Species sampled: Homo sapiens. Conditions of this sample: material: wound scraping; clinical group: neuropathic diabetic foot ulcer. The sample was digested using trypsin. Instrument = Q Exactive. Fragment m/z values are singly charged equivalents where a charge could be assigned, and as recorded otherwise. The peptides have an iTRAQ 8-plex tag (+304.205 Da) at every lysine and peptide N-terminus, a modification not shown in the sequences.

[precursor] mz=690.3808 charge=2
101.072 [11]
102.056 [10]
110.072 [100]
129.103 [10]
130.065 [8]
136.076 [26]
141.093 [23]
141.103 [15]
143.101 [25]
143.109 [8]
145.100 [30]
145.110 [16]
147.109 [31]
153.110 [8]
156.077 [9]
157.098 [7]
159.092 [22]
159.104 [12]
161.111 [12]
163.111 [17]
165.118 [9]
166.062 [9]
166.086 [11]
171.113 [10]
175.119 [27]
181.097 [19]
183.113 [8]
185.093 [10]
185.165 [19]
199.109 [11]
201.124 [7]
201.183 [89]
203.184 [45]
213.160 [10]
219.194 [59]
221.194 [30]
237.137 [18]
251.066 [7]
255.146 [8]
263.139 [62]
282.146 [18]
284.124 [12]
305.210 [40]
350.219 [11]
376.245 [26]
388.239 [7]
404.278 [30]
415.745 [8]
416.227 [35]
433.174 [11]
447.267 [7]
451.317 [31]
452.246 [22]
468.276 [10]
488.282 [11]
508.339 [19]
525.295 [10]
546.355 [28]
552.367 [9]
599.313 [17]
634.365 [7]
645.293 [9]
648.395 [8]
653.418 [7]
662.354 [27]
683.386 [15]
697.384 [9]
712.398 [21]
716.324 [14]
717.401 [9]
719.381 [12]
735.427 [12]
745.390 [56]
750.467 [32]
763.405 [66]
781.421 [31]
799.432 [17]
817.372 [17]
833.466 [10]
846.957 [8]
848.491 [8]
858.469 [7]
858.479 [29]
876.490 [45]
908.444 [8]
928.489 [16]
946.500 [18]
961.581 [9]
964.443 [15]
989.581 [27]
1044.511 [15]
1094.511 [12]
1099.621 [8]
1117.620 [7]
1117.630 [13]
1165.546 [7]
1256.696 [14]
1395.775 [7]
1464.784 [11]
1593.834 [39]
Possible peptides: {"YGHTLIQPF": 0.99}
Molecular formula: C59[13C]7H98N15[15N]O16 | Theoretical neutral mass: 1378.7552 Da | Intensity explained: 29% | Taxon: Homo sapiens | Measured neutral mass: 1378.747 Da
Assignments: immonium Q at 101.07, immonium H at 110.07, immonium Y at 136.08, y_1 at 166.09, y_2 at 263.14, tag ion at 305.21, b_1 at 468.28, b_2 at 525.30, a_3 at 634.37, b_3 at 662.35, b_4-H2O at 745.39, b_4 at 763.41, a_5 at 848.49, b_5-H2O at 858.48, b_5 at 876.49, a_6 at 961.58, b_6 at 989.58, b_7-H2O at 1099.62, b_7 at 1117.63